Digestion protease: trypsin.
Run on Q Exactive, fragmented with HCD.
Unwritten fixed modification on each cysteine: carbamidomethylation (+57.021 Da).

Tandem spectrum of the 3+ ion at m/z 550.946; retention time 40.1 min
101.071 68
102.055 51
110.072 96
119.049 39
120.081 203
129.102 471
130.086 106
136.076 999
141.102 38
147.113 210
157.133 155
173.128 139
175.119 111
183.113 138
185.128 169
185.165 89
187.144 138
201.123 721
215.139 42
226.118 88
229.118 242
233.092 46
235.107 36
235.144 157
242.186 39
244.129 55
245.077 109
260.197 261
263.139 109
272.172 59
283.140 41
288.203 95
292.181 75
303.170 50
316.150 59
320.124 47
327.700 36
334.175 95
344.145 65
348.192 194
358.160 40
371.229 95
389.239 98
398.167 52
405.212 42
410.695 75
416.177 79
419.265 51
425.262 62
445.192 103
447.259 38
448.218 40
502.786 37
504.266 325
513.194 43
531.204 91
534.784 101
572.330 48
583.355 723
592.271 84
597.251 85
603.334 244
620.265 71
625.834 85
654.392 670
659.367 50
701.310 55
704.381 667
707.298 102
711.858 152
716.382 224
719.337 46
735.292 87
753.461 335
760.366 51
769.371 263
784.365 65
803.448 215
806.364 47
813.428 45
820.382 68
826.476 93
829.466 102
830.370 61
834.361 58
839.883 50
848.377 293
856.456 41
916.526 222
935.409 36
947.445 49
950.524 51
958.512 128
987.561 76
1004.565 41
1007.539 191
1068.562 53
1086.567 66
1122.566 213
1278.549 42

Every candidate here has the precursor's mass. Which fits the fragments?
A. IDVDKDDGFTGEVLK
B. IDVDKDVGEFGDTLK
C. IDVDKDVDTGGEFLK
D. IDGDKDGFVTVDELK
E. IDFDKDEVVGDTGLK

D - IDGDKDGFVTVDELK. Matched b and y ion counts: 5 for A, 6 for B, 5 for C, 17 for D and 5 for E.

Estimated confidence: 0.99
Identified fragments:
  201.123 a2
  704.381 y6
  129.102 y1-H2O
  504.266 y4
  848.377 b8
  769.371 y14(2+)
  260.197 y2
  603.334 y5
  229.118 b2
  803.448 y7
  1122.566 y10
  147.113 y1
  120.081 Imm-F
  348.192 int. FVT
  1007.539 y9
  711.858 y13(2+)
  130.086 y1-NH3
  445.192 int. TVDE
  389.239 y3
  371.229 y3-H2O
  625.834 y11(2+)
  416.177 b8-NH3(2+)
  820.382 a8
  344.145 int. VDE
  830.370 b8-H2O
  316.150 int. TVD
  701.310 b7
  102.055 Imm-E
  950.524 y8
  760.366 y14-H2O(2+)
  947.445 b9
  320.124 int. DGF
  405.212 int. GFVT
  448.218 int. KDGF
  358.160 int. DEL
  242.186 y2-H2O
  447.259 int. FVTV